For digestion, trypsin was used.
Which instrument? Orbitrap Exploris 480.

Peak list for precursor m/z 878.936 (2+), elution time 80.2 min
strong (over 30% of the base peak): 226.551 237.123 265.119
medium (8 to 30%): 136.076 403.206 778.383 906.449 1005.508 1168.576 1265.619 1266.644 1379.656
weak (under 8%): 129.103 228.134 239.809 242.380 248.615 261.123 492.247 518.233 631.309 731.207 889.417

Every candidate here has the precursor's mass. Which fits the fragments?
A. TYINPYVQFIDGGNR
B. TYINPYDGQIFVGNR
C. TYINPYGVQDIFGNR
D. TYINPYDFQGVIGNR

Answer: A
Ion matches (b and y): 11 for A, 6 for B, 6 for C and 6 for D.

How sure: 0.99
Assignments:
403.206  y(4)
518.233  y(5)
631.309  y(6)
778.383  y(7)
906.449  y(8)
1005.508  y(9)
1168.576  y(10)
1265.619  y(11)
1379.656  y(12)
265.119  b(2)
492.247  b(4)
889.417  y(8)-NH3
237.123  a(2)
228.134  int(IN)
261.123  int(PY)
136.076  Imm-Y